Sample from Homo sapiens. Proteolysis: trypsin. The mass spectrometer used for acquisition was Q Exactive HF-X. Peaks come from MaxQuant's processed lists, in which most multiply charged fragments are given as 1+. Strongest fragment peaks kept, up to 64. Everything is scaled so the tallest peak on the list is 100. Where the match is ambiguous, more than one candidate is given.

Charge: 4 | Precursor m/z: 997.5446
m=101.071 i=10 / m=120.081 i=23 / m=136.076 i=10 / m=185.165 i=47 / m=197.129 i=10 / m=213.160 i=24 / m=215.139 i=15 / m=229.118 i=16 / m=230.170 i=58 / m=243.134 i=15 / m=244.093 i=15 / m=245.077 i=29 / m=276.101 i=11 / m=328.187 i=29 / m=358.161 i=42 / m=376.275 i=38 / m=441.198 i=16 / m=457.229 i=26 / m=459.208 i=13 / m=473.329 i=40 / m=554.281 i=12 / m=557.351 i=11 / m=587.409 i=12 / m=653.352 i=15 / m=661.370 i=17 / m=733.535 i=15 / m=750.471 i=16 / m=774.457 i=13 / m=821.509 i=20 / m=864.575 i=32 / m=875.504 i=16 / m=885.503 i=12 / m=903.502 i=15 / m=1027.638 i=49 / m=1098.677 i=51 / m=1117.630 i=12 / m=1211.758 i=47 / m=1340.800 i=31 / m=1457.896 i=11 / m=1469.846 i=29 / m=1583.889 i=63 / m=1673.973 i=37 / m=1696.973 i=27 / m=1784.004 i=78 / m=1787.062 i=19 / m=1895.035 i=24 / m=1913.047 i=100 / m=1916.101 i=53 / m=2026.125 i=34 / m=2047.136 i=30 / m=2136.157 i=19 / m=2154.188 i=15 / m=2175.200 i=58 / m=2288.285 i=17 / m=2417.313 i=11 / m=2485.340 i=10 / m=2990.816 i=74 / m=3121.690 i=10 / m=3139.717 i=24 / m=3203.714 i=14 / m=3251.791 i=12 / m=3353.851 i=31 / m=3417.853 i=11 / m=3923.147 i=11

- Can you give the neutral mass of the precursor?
  3986.149 Da, found by subtracting 1.00728 from the m/z and multiplying the difference by 4.

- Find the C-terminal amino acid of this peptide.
  Lysine, written K.

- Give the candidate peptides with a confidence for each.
  #1 VLDELTLSK(+229.16)TDLEM(+15.99)QIESLNEELAYMK(+229.16)K(+229.16)	99%

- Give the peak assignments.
  376.275 -> y1, 733.535 -> y2, 864.575 -> y3, 1027.638 -> y4, 1098.677 -> y5, 1211.758 -> y6, 1340.800 -> y7, 1469.846 -> y8, 1583.889 -> y9, 1696.973 -> y10, 1784.004 -> y11, 1913.047 -> y12, 2026.125 -> y13, 2154.188 -> y14, 3203.714 -> y21, 3417.853 -> y23, 213.160 -> b2, 328.187 -> b3, 457.229 -> b4, 1895.035 -> y12-H2O, 3139.717 -> y21-CH4SO, 3353.851 -> y23-CH4SO, 653.352 -> b6-H2O, 185.165 -> a2, 197.129 -> int(LT-H2O), 215.139 -> int(LT), 229.118 -> int(LD), 243.134 -> int(EL), 244.093 -> int(NE), 245.077 -> int(DE), 276.101 -> int(M(+15.99)Q), 358.161 -> int(LDE), 459.208 -> int(DELT), 661.370 -> int(SK(+229.16)TD), 101.071 -> Q immonium, 136.076 -> Y immonium, 230.170 -> intact tag

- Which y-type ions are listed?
  y1, y2, y3, y4, y5, y6, y7, y8, y9, y10, y11, y12, y13, y14, y21 and y23.

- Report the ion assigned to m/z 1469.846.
  The peak at m/z 1469.846 is y8: the last 8 residues (EELAYMKK), charge 1+.

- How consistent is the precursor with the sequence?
  With a calculated m/z of 997.5436, the error comes to +1.0 ppm.

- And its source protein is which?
  Keratin, type I cytoskeletal 13 (KRT13, P13646), residues 214 to 241.